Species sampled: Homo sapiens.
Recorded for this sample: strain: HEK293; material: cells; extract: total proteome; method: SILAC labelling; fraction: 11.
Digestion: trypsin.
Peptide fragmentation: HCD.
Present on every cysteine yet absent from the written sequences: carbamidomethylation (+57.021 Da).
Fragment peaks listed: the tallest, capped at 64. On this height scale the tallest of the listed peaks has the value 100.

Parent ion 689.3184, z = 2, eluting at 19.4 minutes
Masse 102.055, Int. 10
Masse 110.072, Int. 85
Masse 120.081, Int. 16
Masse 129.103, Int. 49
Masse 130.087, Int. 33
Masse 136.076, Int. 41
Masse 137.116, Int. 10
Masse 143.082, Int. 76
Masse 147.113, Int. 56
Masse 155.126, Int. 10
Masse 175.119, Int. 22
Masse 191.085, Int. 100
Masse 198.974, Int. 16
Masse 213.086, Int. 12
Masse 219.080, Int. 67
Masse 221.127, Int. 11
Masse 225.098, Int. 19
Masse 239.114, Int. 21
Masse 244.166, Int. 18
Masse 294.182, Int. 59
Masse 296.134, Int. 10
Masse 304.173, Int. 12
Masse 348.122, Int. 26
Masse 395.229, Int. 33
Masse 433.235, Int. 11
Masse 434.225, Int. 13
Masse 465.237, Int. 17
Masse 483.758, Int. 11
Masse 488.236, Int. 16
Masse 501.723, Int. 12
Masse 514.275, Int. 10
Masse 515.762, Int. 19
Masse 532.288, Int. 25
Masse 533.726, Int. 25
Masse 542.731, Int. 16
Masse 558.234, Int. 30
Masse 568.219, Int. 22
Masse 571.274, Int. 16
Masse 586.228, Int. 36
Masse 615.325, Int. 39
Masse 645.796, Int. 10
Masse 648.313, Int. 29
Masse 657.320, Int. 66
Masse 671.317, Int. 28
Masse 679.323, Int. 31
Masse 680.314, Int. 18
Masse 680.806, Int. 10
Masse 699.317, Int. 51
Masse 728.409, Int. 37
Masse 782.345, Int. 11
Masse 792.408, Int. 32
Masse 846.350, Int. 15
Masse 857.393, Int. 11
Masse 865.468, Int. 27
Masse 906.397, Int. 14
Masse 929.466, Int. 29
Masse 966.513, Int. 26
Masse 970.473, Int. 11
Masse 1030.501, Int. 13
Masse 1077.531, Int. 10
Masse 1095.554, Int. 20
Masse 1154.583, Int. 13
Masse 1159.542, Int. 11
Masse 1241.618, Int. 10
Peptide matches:
#1 SMETHIM(ox)HTFK, firm
Mods: oxidation on M7
Calculated mass: 1376.6217 Da
Precursor error: +0.4 ppm
Share of listed intensity explained: 75%
Bond coverage: 10 of 10
Taxon: Homo sapiens
Neutral mass: 1376.622 Da
Fragment assignments: 147.113 y1 | 294.182 y2 | 395.229 y3 | 532.288 y4 | 679.323 y5 | 792.408 y6 | 929.466 y7 | 465.237 y7++ | 515.762 y8++ | 645.796 y10++ | 219.080 b2 | 348.122 b3 | 586.228 b5 | 699.317 b6 | 846.350 b7 | 542.731 b9++ | 129.103 y1-H2O | 130.087 y1-NH3 | 514.275 y4-H2O | 615.325 y5-CH4SO | 728.409 y6-CH4SO | 865.468 y7-CH4SO | 433.235 y7-CH4SO++ | 966.513 y8-CH4SO | 483.758 y8-CH4SO++ | 1095.554 y9-CH4SO | 571.274 y9-H2O++ | 568.219 b5-H2O | 782.345 b7-CH4SO | 533.726 b9-H2O++ | 191.085 a2 | 558.234 a5 | 671.317 a6 | 657.320 p-CH4SO++ | 680.314 p-H2O++ | 680.806 p-NH3++ | 239.114 internal TH | 102.055 imm. E | 110.072 imm. H | 120.081 imm. F